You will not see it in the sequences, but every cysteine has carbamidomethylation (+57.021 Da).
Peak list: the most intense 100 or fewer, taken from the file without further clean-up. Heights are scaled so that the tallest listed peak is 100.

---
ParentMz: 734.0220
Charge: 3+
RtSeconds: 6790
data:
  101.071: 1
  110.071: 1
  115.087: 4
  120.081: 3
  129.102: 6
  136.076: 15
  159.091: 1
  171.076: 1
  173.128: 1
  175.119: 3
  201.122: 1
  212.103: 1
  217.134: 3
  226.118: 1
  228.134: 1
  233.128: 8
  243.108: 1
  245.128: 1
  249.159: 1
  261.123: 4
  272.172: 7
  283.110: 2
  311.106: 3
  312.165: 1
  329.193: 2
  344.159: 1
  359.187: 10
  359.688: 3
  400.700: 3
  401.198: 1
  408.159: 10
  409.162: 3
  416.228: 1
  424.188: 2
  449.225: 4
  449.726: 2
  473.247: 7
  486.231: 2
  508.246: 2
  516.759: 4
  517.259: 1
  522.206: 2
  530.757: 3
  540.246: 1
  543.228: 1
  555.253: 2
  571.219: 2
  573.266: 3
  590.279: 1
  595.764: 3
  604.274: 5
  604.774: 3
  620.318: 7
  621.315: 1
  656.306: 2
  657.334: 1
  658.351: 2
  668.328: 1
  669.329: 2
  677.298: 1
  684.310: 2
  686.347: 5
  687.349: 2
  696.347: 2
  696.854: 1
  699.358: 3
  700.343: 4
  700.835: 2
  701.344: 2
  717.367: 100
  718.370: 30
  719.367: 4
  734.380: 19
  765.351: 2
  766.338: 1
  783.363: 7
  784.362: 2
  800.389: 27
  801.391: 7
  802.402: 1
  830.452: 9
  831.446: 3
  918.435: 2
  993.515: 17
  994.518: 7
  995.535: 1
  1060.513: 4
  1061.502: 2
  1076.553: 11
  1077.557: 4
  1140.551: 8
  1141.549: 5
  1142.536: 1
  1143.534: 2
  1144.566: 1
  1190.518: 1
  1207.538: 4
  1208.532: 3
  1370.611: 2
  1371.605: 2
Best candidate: KNQDSINPYM[+15.9949]YLPFGSGPR - very high
Mods: oxidation on M10
Molecular formula: C98H146N26O30S
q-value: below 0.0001
Taxon: Mus musculus
Observed mass: 2199.044 Da
Residues whose order the peaks leave open: K1-D4
Fragment matches: 101.071 Q immonium, 120.081 F immonium, 136.076 Y immonium, 173.128 int SI-CO, 175.119 y1, 201.122 int SI, 212.103 int NP, 217.134 int PF-CO, 226.118 b2-NH3, 228.134 int IN, 233.128 int PY-CO, 243.108 int NQ, 245.128 int PF, 261.123 int PY, 272.172 y2, 283.110 int YM[+15.9949]-CO, 311.106 int YM[+15.9949], 312.165 y3-NH3, 329.193 y3, 359.187 y7^2, 359.688 y7^2 isotope, 400.700 b7^2, 401.198 b7^2 isotope, 408.159 int PYM[+15.9949], 409.162 int PYM[+15.9949] isotope, 416.228 y4, 424.188 int M[+15.9949]YL, 449.225 b8^2, 449.726 b8^2 isotope, 473.247 y5, 486.231 b4, 530.757 b9^2, 555.253 b5-H2O, 571.219 int PYM[+15.9949]Y, 573.266 b5, 595.764 b10-NH3^2, 604.274 b10^2, 604.774 b10^2 isotope, 620.318 y6, 621.315 y6 isotope, 658.351 a6, 668.328 b6-H2O, 677.298 b11-NH3^2, 684.310 int PYM[+15.9949]YL, 686.347 b6, 687.349 b6 isotope, 699.358 y7-H2O, 700.343 y7-NH3, 700.835 y12^2, 701.344 y7-NH3 isotope, 717.367 y7, 718.370 y7 isotope, 719.367 y7 2nd isotope, 783.363 b7-NH3, 784.362 b7-NH3 isotope, 800.389 b7, 801.391 b7 isotope, 830.452 y8, 993.515 y9, 994.518 y9 isotope, 1060.513 b9, 1076.553 y10-CH4SO, 1077.557 y10-CH4SO isotope, 1140.551 y10, 1141.549 y10 isotope, 1190.518 b10-NH3, 1207.538 b10, 1208.532 b10 isotope, 1370.611 b11, 1371.605 b11 isotope

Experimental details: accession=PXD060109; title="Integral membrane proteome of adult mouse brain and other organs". This one is from Mus musculus. Conditions of this sample: genotype: wild type; material: intestine; extract: integral membrane fraction (carbonate-extracted); time: adult. Digestion enzyme: trypsin.